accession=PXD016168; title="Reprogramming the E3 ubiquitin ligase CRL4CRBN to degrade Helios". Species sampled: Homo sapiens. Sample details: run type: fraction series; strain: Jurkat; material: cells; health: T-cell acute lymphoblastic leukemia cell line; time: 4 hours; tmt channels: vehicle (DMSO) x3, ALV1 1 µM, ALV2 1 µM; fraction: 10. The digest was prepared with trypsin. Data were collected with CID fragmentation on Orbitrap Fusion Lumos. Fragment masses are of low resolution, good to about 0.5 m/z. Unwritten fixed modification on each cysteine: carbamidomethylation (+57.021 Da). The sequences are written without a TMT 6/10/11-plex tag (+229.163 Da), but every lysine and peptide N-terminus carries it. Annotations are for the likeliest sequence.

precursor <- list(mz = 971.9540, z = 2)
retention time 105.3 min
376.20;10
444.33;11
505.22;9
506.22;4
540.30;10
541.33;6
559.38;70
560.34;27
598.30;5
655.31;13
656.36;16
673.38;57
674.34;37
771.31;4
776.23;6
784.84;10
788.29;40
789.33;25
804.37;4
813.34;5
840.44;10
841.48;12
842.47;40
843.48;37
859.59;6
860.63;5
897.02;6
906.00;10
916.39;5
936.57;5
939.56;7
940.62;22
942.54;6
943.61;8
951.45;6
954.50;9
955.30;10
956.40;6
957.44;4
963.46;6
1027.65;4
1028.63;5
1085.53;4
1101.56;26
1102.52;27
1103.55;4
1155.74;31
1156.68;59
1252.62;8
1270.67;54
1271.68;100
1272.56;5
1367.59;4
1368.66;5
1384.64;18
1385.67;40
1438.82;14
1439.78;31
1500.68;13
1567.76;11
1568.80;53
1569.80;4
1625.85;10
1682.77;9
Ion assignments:
y4 376.20
y5 +E 505.22
y7 +PA 673.38
y8 +D 788.29
y9 +Q 916.39
y11 +QG 1101.56
y13 +PW 1384.64
b2 +TL 444.33
b3 +D 559.38
b4 +P 656.36
b5 +W 842.47
b7 +QG 1027.65
b8 +Q 1155.74
b9 +D 1270.67
b11 +PA 1438.82
b12 +E 1567.76
y7-H2O 655.31
y8-NH3 771.31
y10-H2O 955.30
b9-H2O 1252.62
a6 942.54
b3 iso1 560.34
y8 iso1 789.33
Peptide: TLDPWQGQDPAEGGQD
Assignment confidence: near certain, 99%
Competing matches: none close
Modified residues: only the fixed ones | Elemental formula: C80[13C]4H124N21[15N]O31 | Monoisotopic mass: 1941.8907 Da | Precursor error: +1.4 ppm | From protein: PAS domain-containing serine/threonine-protein kinase (PASK, Q96RG2) | Residues: 421-436 | Taxon: Homo sapiens | Termini: one end was not made by the enzyme | Residues the ladder does not order: T1-L2, Q6-G7, P10-A11, G13-D16